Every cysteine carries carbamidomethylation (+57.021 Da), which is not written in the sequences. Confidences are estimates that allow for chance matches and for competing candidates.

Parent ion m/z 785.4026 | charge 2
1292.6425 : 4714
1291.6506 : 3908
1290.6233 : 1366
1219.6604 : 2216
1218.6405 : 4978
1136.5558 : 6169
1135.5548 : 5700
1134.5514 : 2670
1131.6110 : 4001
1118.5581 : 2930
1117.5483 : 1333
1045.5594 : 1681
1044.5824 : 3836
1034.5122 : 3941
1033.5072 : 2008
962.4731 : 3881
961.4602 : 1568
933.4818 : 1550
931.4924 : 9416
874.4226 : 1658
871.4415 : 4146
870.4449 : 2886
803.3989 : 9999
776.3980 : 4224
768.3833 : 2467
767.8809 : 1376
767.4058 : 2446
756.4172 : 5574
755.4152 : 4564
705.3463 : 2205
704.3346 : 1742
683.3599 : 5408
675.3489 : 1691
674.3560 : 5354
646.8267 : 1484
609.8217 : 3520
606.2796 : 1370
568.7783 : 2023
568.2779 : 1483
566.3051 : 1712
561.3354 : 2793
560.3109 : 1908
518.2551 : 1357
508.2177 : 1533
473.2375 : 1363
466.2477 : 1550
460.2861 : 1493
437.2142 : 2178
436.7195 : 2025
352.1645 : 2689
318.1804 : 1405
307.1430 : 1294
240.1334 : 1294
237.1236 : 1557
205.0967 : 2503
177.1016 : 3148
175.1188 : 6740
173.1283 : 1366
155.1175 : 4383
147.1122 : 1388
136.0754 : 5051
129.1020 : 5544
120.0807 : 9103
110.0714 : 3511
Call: GFFSSLKENGSQLR
Estimated probability: 0.99
Theoretical neutral mass: 1568.7947 Da
Precursor error: -2.6 ppm
Intensity explained: 43%
Bonds covered: 9 of 13
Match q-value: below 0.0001
Precursor neutral mass: 1568.791 Da
Assignments: {"803.3989": "y7", "931.4924": "y8", "120.0807": "imm(F)", "175.1188": "y1", "683.3599": "y12 2+", "674.3560": "y6", "1218.6405": "y11", "776.3980": "prec-H2O 2+", "1131.6110": "y10", "1044.5824": "y9", "609.8217": "y11 2+", "177.1016": "a2", "352.1645": "b3", "205.0967": "b2", "767.4058": "b7", "568.7783": "b11-H2O 2+", "560.3109": "y5", "566.3051": "y10 2+", "466.2477": "y8 2+", "508.2177": "b5-H2O"}

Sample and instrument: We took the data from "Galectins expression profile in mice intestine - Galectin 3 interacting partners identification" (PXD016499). Sample from Mus musculus. The sample: strain: C57BL/6; material: jejunum enterocytes. The digesting enzyme was trypsin. Fragment ions were generated by HCD.